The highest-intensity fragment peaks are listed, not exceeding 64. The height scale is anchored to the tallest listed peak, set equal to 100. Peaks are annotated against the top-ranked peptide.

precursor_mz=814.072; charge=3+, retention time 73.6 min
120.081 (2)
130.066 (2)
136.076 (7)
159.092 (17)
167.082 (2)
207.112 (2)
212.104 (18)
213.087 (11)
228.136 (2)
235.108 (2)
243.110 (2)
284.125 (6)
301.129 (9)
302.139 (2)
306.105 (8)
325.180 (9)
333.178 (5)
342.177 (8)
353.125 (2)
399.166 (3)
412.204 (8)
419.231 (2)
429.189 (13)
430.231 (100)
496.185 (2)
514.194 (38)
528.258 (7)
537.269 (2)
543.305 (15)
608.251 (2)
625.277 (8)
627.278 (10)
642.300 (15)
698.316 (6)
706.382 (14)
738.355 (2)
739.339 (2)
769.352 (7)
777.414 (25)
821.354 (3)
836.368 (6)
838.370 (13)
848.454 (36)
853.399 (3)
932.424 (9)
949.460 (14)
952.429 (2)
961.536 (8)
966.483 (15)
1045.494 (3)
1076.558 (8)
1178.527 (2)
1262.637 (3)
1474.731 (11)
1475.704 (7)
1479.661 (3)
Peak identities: 333.178 (y3 +GEK), 430.231 (y4 +P), 543.305 (y5 +I), 706.382 (y6 +Y), 777.414 (y7 +A), 848.454 (y8 +A), 961.536 (y9 +I), 1076.558 (y10 +D), 1262.637 (y11 +W), 1474.731 (y13 +PD), 301.129 (b2 +WN), 429.189 (b3 +Q), 528.258 (b4 +V), 642.300 (b5 +N), 739.339 (b6 +P), 853.399 (b7 +N), 966.483 (b8 +L), 1479.661 (b12), 130.066 (y2-17^2+), 625.277 (b5-17), 836.368 (b7-17), 949.460 (b8-17), 207.112 (int AY-28), 212.104 (int NP), 213.087 (int PD), 228.136 (int QV), 235.108 (int AY), 243.110 (int NQ), 284.125 (int PGE), 342.177 (int NQV), 399.166 (int PDW), 419.231 (int IAAY), 514.194 (int PDWD), 537.269 (int PNLPD), 627.278 (int PDWDI), 698.316 (int PDWDIA), 136.076 (imm. Y), 159.092 (imm. W)
Interpretation: WNQVNPNLPDWDIAAYIPGEK, 0.99
Calculated monoisotopic mass: 2439.1859 Da
Intensity explained: 84%
Backbone bonds with an ion: 16 of 20
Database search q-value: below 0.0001
Source protein: Phosphate ABC transporter, phosphate-binding protein (BruAb1_2113, Q57AC5)
Residues: 155-175
Organism: Brucella abortus
Neutral mass: 2439.194 Da

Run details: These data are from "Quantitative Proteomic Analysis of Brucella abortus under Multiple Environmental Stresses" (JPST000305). Sampled organism(s): Brucella abortus. The peptides result from digestion with trypsin. The instrument in this experiment was Q Exactive.